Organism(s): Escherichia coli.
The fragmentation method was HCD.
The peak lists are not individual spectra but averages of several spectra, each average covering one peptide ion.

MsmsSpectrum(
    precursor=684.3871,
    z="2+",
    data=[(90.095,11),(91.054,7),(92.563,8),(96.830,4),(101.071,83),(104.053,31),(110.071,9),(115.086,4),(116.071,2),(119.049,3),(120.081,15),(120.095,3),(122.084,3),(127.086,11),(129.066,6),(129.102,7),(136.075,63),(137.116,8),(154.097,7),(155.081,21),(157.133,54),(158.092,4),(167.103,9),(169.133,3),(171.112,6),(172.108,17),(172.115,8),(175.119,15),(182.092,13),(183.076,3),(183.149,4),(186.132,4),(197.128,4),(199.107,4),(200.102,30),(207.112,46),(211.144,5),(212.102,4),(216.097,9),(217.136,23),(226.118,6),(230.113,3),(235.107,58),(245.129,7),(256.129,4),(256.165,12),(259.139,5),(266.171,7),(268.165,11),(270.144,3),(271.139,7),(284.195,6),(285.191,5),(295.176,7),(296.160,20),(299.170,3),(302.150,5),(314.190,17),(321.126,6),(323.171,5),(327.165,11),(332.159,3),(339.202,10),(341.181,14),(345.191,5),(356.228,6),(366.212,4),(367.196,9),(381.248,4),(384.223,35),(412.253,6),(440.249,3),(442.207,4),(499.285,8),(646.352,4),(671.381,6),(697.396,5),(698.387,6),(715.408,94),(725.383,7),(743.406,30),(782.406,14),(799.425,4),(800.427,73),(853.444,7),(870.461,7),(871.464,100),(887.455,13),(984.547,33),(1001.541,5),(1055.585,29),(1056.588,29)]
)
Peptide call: ALQAIAGPFSQVR(+10.01)
Confidence: secure, 99%
Mods: a heavy SILAC label on R13
Share of listed intensity explained: 44%
Backbone bonds with an ion: 9 of 12
Marked peaks:
imm Q	101.071
imm F	120.081
a2	157.133
AGP internal	226.118
AIA internal	256.165
y2	284.195
a3	285.191
b3-H2O	295.176
b3-NH3	296.160
GPF internal	302.150
PFS internal	332.159
IAGP internal	339.202
a4	356.228
b4-H2O	366.212
b4-NH3	367.196
b4	384.223
y3	412.253
y4	499.285
y5	646.352
y6	743.406
y7	800.427
y8	871.464
y9	984.547
y10	1055.585
y10 iso1	1056.588